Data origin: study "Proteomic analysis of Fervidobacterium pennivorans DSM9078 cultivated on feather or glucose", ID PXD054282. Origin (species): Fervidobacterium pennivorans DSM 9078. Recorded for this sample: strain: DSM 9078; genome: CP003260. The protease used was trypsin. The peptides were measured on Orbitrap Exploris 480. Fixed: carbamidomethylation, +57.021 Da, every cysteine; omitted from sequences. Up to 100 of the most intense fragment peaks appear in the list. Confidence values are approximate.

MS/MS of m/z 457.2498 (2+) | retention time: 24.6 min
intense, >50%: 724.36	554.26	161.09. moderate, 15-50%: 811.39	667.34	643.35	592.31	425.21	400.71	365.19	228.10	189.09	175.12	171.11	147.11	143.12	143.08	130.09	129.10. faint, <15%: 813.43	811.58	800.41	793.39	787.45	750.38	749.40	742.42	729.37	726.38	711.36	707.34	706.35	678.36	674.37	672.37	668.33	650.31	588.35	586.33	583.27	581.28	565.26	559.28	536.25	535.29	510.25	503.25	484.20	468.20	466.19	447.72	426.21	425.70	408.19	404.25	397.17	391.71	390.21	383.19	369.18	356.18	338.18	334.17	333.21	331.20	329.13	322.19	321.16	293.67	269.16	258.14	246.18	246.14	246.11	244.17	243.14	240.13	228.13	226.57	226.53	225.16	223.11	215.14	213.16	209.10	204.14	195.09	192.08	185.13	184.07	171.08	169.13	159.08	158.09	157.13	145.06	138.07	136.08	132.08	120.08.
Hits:
1. IAHGMASVK - confident, 99%
Modifications: none | Formula: C39H68N12O11S | Precursor error: -0.1 ppm | Matched intensity: 26% | Bonds covered: 8 of 8 | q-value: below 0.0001 | Observed mass: 912.485 Da | Cleavage: one end was not made by the enzyme
Peak annotations:
129.10  y1-H2O
130.09  y1-NH3
147.11  y1
157.13  a2
185.13  b2
240.13  internal ASV-H2O
246.18  y2
258.14  internal ASV
322.19  b3
333.21  y3
356.18  y7-H2O²⁺
365.19  y7²⁺
391.71  y8-H2O²⁺
397.17  internal AHGM
400.71  y8²⁺
404.25  y4
510.25  b5
535.29  y5
581.28  b6
592.31  y6
650.31  b7-H2O
711.36  y7-H2O
729.37  y7
800.41  y8